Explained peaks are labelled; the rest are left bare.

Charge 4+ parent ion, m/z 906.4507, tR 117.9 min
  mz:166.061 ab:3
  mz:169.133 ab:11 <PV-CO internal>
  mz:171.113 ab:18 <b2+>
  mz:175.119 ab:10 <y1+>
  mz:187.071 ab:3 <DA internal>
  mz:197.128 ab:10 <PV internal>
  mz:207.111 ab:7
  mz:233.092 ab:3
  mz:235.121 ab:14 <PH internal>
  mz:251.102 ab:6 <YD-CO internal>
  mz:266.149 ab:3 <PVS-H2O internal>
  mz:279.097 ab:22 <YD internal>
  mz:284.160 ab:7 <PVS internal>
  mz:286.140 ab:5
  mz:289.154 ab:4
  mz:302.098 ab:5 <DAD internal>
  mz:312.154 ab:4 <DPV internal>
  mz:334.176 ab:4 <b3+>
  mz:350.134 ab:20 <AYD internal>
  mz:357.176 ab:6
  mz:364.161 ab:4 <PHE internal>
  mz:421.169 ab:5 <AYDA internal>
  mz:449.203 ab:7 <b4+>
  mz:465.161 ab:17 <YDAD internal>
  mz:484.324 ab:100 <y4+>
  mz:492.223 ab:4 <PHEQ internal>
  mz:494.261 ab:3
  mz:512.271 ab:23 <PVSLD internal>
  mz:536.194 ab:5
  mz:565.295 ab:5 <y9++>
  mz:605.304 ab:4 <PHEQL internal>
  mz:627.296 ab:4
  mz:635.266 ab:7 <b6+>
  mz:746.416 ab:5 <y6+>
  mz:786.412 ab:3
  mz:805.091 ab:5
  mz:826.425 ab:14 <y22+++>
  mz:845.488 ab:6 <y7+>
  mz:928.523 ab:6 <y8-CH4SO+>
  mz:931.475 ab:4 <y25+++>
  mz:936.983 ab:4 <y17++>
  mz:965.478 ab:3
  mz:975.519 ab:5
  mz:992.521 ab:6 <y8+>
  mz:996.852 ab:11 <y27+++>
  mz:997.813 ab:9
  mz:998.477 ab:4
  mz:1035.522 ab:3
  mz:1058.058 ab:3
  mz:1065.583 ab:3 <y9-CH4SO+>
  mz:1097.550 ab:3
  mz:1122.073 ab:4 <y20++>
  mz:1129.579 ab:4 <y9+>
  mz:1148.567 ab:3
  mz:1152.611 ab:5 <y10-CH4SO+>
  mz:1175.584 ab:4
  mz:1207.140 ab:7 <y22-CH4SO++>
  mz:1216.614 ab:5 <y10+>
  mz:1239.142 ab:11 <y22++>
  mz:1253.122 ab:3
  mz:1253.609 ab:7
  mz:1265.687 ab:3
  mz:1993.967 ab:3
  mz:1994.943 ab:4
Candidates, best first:
1) VAYDADPVSLDPHEQLSGGTLQLSHM(ox)VFDPLVR	0.90
PTMs: oxidation on M26
Elemental formula: C160H248N42O52S
Theoretical neutral mass: 3621.7773 Da
Share of listed intensity explained: 79%
Cleavages seen: 15 of 32
Observed mass: 3621.774 Da
Residues the ladder does not order: V1-A2, A5-D6, P7-V8, S9-D11, P12-H13, E14-L16, S17-L23, F28-D29, P30-V32

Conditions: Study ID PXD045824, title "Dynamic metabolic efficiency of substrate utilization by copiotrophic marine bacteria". Organisms in this study: Alteromonas macleodii and Ruegeria pomeroyi DSS-3. Experimental condition: strain: DSS-3; material: cells; medium: acetate. The digest was prepared with trypsin. Instrument: Orbitrap Fusion.